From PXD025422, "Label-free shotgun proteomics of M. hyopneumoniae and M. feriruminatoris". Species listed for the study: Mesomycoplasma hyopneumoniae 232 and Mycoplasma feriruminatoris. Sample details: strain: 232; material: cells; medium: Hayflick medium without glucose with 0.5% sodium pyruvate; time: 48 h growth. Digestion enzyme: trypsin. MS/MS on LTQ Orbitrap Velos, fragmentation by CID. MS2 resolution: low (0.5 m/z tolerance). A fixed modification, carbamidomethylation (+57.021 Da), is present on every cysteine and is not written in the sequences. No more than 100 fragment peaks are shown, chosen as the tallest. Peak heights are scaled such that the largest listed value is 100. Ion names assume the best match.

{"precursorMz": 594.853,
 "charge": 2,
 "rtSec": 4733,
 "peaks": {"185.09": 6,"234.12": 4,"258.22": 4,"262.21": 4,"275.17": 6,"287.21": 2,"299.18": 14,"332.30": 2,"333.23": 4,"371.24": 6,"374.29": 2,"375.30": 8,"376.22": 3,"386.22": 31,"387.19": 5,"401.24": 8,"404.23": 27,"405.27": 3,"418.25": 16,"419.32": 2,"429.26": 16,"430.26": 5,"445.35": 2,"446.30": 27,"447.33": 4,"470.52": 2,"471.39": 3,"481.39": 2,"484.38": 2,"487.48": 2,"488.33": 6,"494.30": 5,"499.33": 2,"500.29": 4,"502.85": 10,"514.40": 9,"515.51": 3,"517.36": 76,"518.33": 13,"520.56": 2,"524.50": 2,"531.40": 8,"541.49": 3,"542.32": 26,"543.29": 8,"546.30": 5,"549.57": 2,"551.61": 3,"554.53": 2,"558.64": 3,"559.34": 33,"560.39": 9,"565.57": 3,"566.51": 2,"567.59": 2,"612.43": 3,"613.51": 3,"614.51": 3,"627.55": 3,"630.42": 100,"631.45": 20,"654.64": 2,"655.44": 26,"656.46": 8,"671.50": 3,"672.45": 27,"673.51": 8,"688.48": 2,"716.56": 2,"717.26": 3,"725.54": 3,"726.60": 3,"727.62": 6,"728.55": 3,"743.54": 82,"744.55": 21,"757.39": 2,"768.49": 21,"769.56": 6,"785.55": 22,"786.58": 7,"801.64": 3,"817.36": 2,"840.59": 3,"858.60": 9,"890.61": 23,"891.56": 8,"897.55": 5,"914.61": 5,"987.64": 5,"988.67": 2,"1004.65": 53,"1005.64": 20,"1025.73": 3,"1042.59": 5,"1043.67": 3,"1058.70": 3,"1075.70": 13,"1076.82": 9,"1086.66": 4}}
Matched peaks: 275.17 (y2 +QK), 404.23 (y3 +E), 517.36 (y4 +I), 630.42 (y5 +I), 743.54 (y6 +L), 890.61 (y7 +F), 1004.65 (y8 +N), 502.85 (y8^2), 1075.70 (y9 +A), 185.09 (b2 +IA), 299.18 (b3 +N), 446.30 (b4 +F), 559.34 (b5 +L), 672.45 (b6 +I), 785.55 (b7 +I), 914.61 (b8 +E), 1042.59 (b9 +Q), 258.22 (y2-17), 386.22 (y3-18), 499.33 (y4-18), 500.29 (y4-17), 612.43 (y5-18), 725.54 (y6-18), 987.64 (y8-17), 429.26 (b4-17), 542.32 (b5-17), 655.44 (b6-17), 768.49 (b7-17), 897.55 (b8-17), 418.25 (a4), 531.40 (a5), 405.27 (y3+i), 430.26 (b4-17+i), 447.33 (b4+i), 518.33 (y4+i), 543.29 (b5-17+i), 560.39 (b5+i), 631.45 (y5+i), 656.46 (b6-17+i), 673.51 (b6+i), 744.55 (y6+i), 769.56 (b7-17+i), 786.58 (b7+i), 891.56 (y7+i), 988.67 (y8-17+i), 1005.64 (y8+i), 1043.67 (b9+i), 1076.82 (y9+i)
Peptide matches:
1) IANFLIIEQK: 99%
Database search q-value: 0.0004; Organism: Mesomycoplasma hyopneumoniae; Neutral mass: 1187.691 Da